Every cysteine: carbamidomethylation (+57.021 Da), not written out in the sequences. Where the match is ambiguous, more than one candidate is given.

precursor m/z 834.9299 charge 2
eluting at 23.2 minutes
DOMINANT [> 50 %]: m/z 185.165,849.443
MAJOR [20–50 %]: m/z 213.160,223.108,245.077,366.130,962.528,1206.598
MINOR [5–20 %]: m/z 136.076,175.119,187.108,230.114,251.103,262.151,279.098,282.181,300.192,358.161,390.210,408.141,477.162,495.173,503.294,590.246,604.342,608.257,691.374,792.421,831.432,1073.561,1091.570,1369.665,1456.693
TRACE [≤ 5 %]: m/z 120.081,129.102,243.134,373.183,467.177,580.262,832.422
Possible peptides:
1. LVSYDEIGTSTIQSR (0.99)
Mods: none; Elemental formula: C71H117N19O27; Monoisotopic mass: 1667.8366 Da; Error: +5.2 ppm; Backbone bonds with an ion: 13 of 14; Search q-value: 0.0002; Protein's organism: Vibrio anguillarum
Explained peaks: {"y8": 849.44, "a2": 185.17, "b2": 213.16, "y9": 962.53, "int(SY-CO)": 223.11, "int(DE)": 245.08, "int(SYD)": 366.13, "y11": 1206.60, "y13": 1456.69, "y6": 691.37, "y10": 1091.57, "y7": 792.42, "b3": 300.19, "b3-H2O": 282.18, "int(SY)": 251.10, "y3": 390.21, "immonium Y": 136.08, "int(SYDE)": 495.17, "y1": 175.12, "y2": 262.15, "int(DEI)": 358.16, "int(YD)": 279.10, "int(YDE)": 408.14, "y8-H2O": 831.43, "y5": 604.34, "y4": 503.29, "y12": 1369.67, "int(VS)": 187.11, "y10-H2O": 1073.56, "int(EI)": 243.13, "y8-NH3": 832.42, "y3-NH3": 373.18}

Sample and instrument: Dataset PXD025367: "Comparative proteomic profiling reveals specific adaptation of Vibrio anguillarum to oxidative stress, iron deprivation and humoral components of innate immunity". The sample was taken from Vibrio anguillarum. The sample was digested using trypsin. Spectra were recorded on Q Exactive using HCD fragmentation.